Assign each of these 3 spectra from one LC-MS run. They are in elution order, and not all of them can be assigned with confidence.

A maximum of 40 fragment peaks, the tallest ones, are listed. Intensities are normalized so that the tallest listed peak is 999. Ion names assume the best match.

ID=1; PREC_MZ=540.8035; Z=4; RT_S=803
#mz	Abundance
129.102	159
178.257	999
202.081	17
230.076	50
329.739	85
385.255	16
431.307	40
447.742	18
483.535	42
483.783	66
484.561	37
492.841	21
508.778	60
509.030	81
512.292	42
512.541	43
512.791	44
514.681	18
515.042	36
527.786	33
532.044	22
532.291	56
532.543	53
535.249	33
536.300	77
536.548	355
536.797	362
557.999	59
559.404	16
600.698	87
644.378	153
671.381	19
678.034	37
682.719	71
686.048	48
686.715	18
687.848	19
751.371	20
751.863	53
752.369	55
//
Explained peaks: 129.10 is y1-H2O | 202.08 is a2 | 230.08 is b2 | 329.74 is y5++ | 385.26 is y6-H2O++ | 431.31 is y3 | 483.54 is y16++++ | 483.78 is y16++++ M+1 | 512.29 is y17++++ | 512.54 is y17++++ M+1 | 512.79 is y17++++ M+2 | 536.30 is precursor-H2O++++ | 536.55 is precursor-NH3++++ | 536.80 is precursor-NH3++++ M+1 | 558.00 is y14+++ | 559.40 is y4 | 600.70 is y15+++ | 644.38 is y16+++ | 682.72 is y17+++ | 751.86 is b13++ | 752.37 is b13++ M+1
ID: NDMKVRKSSTPEEVKKRK
P(correct): 90%
Theoretical neutral mass: 2159.1845 Da
Source protein: Cofilin-1 (CFL1, P23528)

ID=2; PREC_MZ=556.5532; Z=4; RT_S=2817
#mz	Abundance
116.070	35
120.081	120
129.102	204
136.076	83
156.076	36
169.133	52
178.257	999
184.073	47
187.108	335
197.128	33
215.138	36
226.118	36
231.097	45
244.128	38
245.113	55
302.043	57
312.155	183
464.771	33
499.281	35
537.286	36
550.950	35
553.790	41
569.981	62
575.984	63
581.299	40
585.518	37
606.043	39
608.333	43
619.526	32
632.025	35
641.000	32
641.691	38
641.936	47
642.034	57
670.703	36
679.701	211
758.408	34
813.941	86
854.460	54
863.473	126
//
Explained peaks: 187.11 is y2 | 312.16 is int. PVD | 575.98 is b15+++ | 608.33 is b16+++ | 679.70 is b18+++ | 813.94 is b14++ | 854.46 is b15-H2O++ | 863.47 is b15++
ID: TGQKQIWRIEGSNKVPVDPA
P(correct): 60%

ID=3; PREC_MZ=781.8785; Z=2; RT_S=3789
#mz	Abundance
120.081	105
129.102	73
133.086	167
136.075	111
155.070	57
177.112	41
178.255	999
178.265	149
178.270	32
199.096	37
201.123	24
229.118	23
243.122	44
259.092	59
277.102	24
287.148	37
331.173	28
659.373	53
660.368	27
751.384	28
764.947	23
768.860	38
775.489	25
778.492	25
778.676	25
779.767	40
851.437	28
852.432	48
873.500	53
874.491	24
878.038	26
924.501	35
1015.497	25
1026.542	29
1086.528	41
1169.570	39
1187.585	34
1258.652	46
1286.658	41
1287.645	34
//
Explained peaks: 120.08 is imm(F) | 136.08 is imm(Y) | 259.09 is y2-H2O | 277.10 is y2 | 751.38 is b7 | 852.43 is b8 | 1015.50 is b9 | 1086.53 is b10 | 1169.57 is b11-H2O | 1187.59 is b11 | 1258.65 is a12 | 1286.66 is b12
ID: SRGFGFVTYATVEE
P(correct): 90%
Theoretical neutral mass: 1561.7413 Da

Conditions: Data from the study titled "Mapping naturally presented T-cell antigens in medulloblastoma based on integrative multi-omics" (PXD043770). Sample: Homo sapiens. Experimental condition: material: brain tumor tissue; clinical group: medulloblastoma; extract: HLA class II immunoprecipitation (Tü39 and L243). The workflow contained no protease digestion step. Recorded with HCD fragmentation (instrument: Orbitrap Fusion Lumos).